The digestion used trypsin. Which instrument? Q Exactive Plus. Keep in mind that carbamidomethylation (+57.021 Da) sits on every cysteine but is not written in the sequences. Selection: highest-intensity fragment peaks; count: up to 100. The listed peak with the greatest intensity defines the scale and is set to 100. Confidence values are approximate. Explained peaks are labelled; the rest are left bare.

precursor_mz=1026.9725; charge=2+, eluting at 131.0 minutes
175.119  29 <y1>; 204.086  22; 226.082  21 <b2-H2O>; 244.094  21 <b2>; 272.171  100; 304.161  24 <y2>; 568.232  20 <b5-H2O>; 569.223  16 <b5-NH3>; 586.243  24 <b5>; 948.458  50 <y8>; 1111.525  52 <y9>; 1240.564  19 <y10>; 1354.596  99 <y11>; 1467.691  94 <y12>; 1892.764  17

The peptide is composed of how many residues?
The peptide is 17 residues long.

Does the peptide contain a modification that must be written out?
Yes. On the peptide: deamidation on Q16.

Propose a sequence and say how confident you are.
ENENVINEYSSILEDQ(deam)R [near certain]

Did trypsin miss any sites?
The peptide contains none.

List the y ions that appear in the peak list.
y1, y2, y8, y9, y10, y11 and y12.